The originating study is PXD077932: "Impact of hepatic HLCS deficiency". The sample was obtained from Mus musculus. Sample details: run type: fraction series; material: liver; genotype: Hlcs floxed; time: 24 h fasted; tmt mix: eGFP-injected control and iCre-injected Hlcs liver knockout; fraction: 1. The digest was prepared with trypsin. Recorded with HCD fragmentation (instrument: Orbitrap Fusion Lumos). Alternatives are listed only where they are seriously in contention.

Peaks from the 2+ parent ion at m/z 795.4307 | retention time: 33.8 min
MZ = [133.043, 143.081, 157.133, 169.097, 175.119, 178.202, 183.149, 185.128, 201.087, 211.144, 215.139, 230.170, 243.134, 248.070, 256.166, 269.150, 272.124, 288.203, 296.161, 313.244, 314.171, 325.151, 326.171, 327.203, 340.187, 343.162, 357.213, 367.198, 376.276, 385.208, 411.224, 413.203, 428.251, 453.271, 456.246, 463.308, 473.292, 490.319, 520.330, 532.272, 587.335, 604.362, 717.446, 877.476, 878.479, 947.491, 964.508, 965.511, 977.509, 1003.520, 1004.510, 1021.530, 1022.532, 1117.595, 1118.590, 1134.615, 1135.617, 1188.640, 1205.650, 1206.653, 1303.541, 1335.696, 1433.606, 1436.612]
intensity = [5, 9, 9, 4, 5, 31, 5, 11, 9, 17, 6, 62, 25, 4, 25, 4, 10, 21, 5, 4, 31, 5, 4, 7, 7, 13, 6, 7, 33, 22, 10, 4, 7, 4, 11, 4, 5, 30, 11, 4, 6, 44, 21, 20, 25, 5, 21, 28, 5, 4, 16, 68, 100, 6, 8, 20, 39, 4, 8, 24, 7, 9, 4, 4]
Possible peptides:
1. AALEALGSC[Carbamidomethyl]LNNK[TMT6plex]: 0.99
Modified residues: carbamidomethylation on C9 and a TMT 6/10/11-plex tag on K13
Share of listed intensity explained: 51%
Protein match: Serine hydroxymethyltransferase, mitochondrial (Shmt2, Q9CZN7)
Location: 83-95
Neutral mass: 1588.847 Da
Residues the ladder does not order: none
Peaks accounted for: 133.043 immonium C(cam), 143.081 b2, 230.170 whole tag, 256.166 b3, 296.161 int. ALE-18, 314.171 int. ALE, 357.213 a4, 367.198 b4-18, 376.276 y1, 385.208 b4, 428.251 a5, 456.246 b5, 473.292 y2-17, 490.319 y2, 587.335 y3-17, 604.362 y3, 717.446 y4, 877.476 y5, 947.491 y6-17, 964.508 y6, 1003.520 y7-18, 1004.510 y7-17, 1021.530 y7, 1117.595 y8-17, 1118.590 y8-17 M+1, 1134.615 y8, 1205.650 y9